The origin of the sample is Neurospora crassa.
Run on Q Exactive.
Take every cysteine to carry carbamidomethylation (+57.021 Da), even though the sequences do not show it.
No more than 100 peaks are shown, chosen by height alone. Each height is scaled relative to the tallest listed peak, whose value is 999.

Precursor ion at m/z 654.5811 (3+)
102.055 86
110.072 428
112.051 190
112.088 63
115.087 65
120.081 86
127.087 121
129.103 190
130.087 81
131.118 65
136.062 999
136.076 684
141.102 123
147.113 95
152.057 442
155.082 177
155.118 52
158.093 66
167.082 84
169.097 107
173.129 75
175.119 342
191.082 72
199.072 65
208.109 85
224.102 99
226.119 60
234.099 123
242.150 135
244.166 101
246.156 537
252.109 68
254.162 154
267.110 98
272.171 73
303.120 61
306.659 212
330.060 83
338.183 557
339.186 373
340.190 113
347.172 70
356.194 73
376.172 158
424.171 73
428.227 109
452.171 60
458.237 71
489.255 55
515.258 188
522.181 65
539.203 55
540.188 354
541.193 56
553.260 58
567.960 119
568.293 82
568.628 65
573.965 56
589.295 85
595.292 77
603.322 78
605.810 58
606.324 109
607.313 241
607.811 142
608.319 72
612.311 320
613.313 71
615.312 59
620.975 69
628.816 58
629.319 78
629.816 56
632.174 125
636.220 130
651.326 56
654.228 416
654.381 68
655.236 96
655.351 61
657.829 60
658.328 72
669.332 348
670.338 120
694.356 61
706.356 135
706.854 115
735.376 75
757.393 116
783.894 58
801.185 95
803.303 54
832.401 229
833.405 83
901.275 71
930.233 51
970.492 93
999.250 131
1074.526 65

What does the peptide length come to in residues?
The peptide has 17 residues.

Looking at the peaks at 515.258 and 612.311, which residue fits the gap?
They sit 97.053 apart, and that matches proline (P) (residue mass 97.053).

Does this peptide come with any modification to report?
Yes, report phosphorylation on S3 and phosphorylation on S4.

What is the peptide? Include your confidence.
1. HES[Phospho]S[Phospho]EAESLYGPGPDAR, 0.98

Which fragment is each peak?
136.08 Imm-Y; 246.16 y_2+; 110.07 Imm-H; 669.33 y_7+; 175.12 y_1+; 612.31 y_6+; 832.40 y_8+; 306.66 y_6++; 515.26 y_5+; 999.25 b_8-H2O+; 632.17 b_5-H3PO4+; 670.34 y_7+ 13C; 267.11 b_2+; 801.19 b_6+; 102.06 Imm-E; 833.41 y_8+ 13C; 595.29 y_6-NH3+; 613.31 y_6+ 13C; 458.24 y_4+; 158.09 y_1-NH3+; 112.09 Imm-R-NH3; 651.33 y_7-H2O+; 930.23 b_7+

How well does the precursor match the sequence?
Theoretical m/z 654.5820; mass error -1.4 ppm.

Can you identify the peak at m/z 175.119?
m/z: 175.119 | Ion: y_1+ | Description: the last residue (R), charge 1+

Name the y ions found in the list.
y1, y2, y4, y5, y6, y7 and y8.

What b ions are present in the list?
b2, b6 and b7.